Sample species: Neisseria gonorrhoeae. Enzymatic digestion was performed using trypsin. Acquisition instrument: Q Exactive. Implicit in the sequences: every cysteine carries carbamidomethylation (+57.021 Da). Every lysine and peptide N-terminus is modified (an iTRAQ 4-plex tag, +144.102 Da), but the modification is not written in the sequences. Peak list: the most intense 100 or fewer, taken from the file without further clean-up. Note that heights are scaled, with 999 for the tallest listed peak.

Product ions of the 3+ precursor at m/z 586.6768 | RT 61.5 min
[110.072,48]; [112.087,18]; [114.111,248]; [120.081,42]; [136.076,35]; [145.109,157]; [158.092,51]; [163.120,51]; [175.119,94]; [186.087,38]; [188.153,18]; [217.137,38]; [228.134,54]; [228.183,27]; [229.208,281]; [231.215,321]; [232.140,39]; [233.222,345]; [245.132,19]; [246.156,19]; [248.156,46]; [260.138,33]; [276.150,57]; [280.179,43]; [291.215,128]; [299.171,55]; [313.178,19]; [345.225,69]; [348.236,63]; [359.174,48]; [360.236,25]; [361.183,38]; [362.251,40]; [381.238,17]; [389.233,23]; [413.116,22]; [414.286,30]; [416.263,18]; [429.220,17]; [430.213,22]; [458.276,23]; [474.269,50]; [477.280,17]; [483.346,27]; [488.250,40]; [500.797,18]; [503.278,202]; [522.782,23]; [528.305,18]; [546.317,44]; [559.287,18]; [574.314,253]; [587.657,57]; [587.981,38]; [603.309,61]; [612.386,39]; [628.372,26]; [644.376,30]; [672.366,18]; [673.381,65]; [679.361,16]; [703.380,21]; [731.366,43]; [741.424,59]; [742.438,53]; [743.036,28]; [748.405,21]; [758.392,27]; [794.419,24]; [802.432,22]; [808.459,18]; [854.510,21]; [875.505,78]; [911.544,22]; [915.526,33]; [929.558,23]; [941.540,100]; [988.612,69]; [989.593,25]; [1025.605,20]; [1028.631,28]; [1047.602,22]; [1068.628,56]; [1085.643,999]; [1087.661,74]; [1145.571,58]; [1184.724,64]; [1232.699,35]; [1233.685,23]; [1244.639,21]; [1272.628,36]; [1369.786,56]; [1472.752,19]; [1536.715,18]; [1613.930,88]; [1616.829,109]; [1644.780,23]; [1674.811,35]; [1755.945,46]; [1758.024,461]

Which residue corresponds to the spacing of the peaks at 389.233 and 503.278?
A residue mass of 114.043, that of asparagine (N), matches the observed gap of 114.045.

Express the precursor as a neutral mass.
With 1.00728 as the proton mass, (m/z − 1.00728) × 3 = 1757.009 Da.

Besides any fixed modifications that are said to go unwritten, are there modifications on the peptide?
None to report.

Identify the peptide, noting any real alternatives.
MLNAVPLKEEIGR
Confidence: confident

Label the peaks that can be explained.
1085.64: y_8
1758.02: precursor
574.31: b_4
114.11: reporter ion
503.28: b_3
145.11: whole tag
175.12: y_1
875.51: y_6
345.23: y_3
673.38: b_5
1184.72: y_9
603.31: y_5
741.42: int PLKEE
276.15: b_1
1068.63: y_8-17
1369.79: y_11
299.17: int LNA
158.09: y_1-17
474.27: y_4
248.16: a_1
546.32: a_4
612.39: int PLKE
232.14: y_2
644.38: int LKEE
628.37: y_10^2
389.23: b_2
854.51: int PLKEEI
112.09: Imm-R-17